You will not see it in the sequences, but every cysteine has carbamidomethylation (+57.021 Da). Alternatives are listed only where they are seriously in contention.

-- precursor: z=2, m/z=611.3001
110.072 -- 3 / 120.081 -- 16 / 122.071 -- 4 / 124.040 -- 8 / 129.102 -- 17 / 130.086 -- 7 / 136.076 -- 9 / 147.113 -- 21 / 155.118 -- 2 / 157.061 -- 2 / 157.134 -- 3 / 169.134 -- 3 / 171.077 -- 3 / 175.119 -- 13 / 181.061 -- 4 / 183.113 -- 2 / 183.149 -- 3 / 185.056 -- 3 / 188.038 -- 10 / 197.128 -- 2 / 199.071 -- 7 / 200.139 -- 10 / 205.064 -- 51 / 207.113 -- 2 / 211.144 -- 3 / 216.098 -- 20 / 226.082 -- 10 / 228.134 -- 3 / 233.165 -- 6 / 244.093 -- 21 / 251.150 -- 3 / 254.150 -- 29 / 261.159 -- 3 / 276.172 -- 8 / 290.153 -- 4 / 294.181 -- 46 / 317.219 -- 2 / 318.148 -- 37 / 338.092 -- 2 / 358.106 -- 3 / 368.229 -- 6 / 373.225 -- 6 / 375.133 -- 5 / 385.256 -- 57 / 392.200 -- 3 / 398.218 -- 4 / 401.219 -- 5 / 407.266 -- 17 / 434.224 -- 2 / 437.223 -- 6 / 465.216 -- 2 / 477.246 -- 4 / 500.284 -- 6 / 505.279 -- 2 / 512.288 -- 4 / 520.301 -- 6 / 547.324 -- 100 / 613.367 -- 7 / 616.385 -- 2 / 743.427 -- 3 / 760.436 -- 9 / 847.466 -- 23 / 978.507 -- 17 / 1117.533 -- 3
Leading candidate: NEMSFIDPIR
Confidence in the match: high
PTMs: none | Chemical formula: C53H84N14O17S | Theoretical neutral mass: 1220.5860 Da | Precursor error: -0.3 ppm | Share of listed intensity explained: 30% | Bonds covered: 7 of 9 | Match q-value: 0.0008 | From protein: Uncharacterized protein LOC118274608 (LOC118274608, A0A9R0EPW5) | Protein positions: 313-322 | Species: Spodoptera frugiperda | Neutral mass: 1220.586 Da
Peak identities: 175.12 (y1), 385.26 (y3), 500.28 (y4), 613.37 (y5), 760.44 (y6), 847.47 (y7), 978.51 (y8), 244.09 (b2), 375.13 (b3), 368.23 (y3-NH3), 226.08 (b2-H2O), 358.11 (b3-NH3), 216.10 (a2), 120.08 (imm(F))

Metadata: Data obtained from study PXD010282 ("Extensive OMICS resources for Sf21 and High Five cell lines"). Species listed for the study: Spodoptera frugiperda and Trichoplusia ni. Sample details: strain: Sf21; material: cells; extract: tryptic peptides, high pH reversed-phase prefractionated; method: MaxQuant Andromeda peak list, HCD FTMS. Digestion enzyme: trypsin. Where isotope peaks gave a fragment's charge, it was converted to its singly charged m/z.